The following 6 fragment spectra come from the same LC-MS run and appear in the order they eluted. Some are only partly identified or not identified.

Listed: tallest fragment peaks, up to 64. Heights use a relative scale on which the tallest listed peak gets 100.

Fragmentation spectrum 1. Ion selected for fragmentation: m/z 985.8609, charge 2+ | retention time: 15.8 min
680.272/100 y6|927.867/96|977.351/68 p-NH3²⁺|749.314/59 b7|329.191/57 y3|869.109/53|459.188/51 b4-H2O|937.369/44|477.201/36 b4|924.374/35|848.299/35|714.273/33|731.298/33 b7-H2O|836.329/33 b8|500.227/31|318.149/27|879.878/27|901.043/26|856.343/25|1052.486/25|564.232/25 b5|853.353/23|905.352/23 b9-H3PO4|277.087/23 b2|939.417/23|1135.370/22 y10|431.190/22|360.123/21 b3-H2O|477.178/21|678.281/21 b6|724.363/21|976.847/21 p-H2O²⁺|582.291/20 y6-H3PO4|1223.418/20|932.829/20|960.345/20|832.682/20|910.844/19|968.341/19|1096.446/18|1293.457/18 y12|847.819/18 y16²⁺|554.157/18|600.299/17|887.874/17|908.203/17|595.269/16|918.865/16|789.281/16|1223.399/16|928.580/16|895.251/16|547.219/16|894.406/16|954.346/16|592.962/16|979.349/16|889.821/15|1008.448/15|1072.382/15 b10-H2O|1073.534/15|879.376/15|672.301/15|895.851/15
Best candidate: M(+15.99)ETVSNASS(+79.97)SSNPSS(+79.97)PGR (55%); alternatively M(+15.99)ETVSNASSS(+79.97)SNPSS(+79.97)PGR (15%); alternatively M(+15.99)ETVSNASSSS(+79.97)NPSS(+79.97)PGR (15%); alternatively M(+15.99)ETVSNASS(+79.97)SSNPS(+79.97)SPGR (5%)
These differ only in where the modification sits.
Protein: Sister chromatid cohesion protein PDS5 homolog B (PDS5B, Q9NTI5)
Measured neutral mass: 1969.707 Da

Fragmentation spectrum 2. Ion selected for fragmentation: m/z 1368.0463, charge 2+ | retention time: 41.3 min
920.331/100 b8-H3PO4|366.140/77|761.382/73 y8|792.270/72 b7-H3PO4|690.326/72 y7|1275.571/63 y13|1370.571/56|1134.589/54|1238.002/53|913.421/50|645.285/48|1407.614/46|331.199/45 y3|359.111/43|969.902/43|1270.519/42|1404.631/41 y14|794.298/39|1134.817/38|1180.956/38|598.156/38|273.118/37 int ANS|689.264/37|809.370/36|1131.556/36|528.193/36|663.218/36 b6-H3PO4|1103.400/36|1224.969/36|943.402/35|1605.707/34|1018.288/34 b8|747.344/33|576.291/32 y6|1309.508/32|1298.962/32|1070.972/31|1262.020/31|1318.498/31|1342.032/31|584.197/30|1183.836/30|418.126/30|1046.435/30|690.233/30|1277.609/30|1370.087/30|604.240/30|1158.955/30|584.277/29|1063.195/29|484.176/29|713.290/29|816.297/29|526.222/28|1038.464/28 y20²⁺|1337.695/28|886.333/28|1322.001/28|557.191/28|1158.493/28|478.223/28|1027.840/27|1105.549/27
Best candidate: FDDS(+79.97)DTEQIAEEGDDNLANSASPSK (60%); alternatively FDDSDT(+79.97)EQIAEEGDDNLANSASPSK (30%)
These differ only in where the modification sits.
Protein: 1-phosphatidylinositol 3-phosphate 5-kinase (PIKFYVE, Q9Y2I7)
Measured neutral mass: 2734.078 Da

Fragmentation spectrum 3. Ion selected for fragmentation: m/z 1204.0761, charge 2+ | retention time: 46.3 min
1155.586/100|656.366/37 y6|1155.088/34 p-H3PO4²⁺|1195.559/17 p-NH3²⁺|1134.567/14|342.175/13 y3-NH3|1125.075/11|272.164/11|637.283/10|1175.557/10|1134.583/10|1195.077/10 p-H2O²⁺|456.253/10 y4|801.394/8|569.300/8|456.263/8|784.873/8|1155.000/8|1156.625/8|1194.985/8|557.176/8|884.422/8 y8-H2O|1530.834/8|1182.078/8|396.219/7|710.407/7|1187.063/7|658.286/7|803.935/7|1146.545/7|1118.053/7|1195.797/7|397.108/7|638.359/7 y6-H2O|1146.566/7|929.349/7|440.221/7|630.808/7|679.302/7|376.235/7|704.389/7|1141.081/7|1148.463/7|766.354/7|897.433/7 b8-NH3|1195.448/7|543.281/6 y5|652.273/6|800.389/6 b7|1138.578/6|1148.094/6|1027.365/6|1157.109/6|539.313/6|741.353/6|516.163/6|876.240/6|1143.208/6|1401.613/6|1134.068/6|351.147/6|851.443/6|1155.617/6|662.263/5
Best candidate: RRGSDIDNPTLT(+79.97)VMDISPPSR (20%); alternatively RRGSDIDNPT(+79.97)LTVMDISPPSR (15%); alternatively RRGSDIDNPTLTVMDIS(+79.97)PPSR (15%); alternatively RRGS(+79.97)DIDNPTLTVMDISPPSR (10%)
These differ only in where the modification sits.
Measured neutral mass: 2406.138 Da

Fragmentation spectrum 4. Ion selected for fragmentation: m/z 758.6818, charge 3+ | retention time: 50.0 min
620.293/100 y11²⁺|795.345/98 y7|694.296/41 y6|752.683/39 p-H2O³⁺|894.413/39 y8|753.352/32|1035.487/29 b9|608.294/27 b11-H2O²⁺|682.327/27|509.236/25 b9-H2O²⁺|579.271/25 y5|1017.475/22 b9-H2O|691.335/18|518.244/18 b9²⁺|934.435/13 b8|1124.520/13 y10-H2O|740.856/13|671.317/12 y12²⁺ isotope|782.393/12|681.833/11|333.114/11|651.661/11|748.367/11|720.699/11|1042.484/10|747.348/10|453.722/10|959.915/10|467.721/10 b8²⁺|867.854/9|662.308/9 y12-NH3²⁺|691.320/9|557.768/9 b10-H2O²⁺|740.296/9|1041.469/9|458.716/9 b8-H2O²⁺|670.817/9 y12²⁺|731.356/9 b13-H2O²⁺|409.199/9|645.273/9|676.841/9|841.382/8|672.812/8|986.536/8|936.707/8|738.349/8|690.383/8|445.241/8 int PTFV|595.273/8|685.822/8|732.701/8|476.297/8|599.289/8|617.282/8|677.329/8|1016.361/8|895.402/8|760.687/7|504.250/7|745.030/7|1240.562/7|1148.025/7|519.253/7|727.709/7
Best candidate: DLRS(+79.97)PLTATPTFVTDSESTR (80%); alternatively DLRSPLT(+79.97)ATPTFVTDSESTR (5%)
These differ only in where the modification sits.
Protein: Nuclear receptor subfamily 2 group C member 1 (NR2C1, P13056)
Measured neutral mass: 2273.024 Da

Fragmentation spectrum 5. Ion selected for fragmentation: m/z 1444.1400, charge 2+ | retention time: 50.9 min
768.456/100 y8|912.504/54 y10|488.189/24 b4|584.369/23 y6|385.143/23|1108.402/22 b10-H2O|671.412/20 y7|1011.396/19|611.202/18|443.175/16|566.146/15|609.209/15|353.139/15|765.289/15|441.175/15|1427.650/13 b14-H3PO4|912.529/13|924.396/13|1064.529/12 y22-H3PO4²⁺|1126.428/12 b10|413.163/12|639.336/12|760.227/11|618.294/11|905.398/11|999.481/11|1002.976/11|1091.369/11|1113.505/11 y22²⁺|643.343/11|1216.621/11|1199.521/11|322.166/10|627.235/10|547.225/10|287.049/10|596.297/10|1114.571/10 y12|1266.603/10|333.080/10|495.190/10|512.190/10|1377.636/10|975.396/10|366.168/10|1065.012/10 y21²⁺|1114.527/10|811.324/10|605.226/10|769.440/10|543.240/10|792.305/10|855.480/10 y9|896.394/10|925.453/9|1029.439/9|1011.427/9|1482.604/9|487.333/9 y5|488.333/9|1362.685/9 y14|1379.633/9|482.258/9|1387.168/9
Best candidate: MQNNSSPSIS(+79.97)PNTSFTSDGSPSPLGGIK (50%); alternatively MQNNSSPS(+79.97)ISPNTSFTSDGSPSPLGGIK (20%); alternatively MQNNSSPSISPNTS(+79.97)FTSDGSPSPLGGIK (10%)
These differ only in where the modification sits.
Measured neutral mass: 2886.265 Da

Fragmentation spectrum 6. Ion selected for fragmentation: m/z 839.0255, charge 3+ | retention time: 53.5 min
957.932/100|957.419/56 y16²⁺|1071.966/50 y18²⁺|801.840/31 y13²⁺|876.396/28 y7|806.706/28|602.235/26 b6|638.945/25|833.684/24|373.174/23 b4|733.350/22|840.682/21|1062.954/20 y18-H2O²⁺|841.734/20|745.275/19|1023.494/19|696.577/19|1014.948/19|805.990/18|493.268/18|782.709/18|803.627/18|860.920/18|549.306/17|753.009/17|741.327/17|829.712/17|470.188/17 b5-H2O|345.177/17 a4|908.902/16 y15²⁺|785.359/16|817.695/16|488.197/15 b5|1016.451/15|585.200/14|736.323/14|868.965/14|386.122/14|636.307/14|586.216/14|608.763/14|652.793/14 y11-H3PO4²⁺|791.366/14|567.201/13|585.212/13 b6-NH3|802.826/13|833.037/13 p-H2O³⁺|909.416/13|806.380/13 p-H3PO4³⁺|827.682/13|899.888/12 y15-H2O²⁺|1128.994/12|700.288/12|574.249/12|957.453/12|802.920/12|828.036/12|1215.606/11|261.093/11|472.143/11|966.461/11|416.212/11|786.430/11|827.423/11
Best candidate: GSDIDNPTLTVMDIS(+79.97)PPSRS(+79.97)PR (55%); alternatively GSDIDNPTLTVMDIS(+79.97)PPS(+79.97)RSPR (15%); alternatively GSDIDNPTLTVMDISPPS(+79.97)RS(+79.97)PR (15%)
These differ only in where the modification sits.
Protein: Mitogen-activated protein kinase kinase kinase 2 (MAP3K2, Q9Y2U5)
Measured neutral mass: 2514.055 Da

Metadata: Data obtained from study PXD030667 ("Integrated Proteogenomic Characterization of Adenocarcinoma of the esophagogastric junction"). The sample was sourced from Homo sapiens. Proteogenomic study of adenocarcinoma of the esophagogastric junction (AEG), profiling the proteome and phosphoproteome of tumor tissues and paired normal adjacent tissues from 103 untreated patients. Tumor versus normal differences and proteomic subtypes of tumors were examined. The peptides come from proteins digested with trypsin. Instrument = autoflex.